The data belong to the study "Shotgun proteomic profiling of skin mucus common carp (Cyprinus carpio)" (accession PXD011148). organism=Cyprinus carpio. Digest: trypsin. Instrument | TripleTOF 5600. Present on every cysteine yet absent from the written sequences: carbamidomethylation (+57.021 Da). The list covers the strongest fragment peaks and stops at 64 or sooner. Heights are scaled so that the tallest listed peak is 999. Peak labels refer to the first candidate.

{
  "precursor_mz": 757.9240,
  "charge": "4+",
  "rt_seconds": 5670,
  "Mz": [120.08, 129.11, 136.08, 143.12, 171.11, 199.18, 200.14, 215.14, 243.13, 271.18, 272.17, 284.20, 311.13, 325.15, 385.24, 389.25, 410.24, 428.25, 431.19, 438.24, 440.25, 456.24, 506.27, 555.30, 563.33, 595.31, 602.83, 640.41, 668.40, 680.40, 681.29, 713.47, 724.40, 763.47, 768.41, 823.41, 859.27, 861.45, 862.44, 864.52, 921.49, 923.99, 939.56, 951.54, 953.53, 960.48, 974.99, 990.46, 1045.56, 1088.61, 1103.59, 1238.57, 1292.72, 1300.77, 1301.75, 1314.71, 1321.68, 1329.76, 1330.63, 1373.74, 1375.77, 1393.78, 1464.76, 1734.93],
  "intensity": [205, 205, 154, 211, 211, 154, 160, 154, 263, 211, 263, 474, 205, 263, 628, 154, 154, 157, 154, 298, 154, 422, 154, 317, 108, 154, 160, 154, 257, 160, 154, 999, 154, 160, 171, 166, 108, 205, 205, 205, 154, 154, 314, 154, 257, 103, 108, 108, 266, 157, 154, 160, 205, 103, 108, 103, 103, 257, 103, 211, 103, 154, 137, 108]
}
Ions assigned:
389.25	y3 +NKK
713.47	y6 +PVK
1088.61	y9 +M(+15.99)ID
1292.72	y11 +GF
1464.76	y13 +AT
768.41	y14++ +A
555.30	y15+++ +Q
1734.93	y16 +A
1045.56	y19++ +LLE
953.53	y27+++
171.11	b2 +GL
284.20	b3 +L
385.24	b4 +T
939.56	b10
1329.76	y12-CH4SO
923.99	y17-NH3++
143.12	a2
440.25	internal-DPVK
120.08	imm F
Best match: GLLTPGTSLVLLEAQAATGFM(+15.99)IDPVKNKK, probable
Molecular formula: C136H230N34O41S
Precursor error: -0.3 ppm
Bonds covered: 12 of 28
Measured neutral mass: 3027.667 Da
Residues the ladder does not order: G1-L2, P5-V10, L11-E13, A17-T18, G19-F20, M21-D23, P24-K26, N27-K29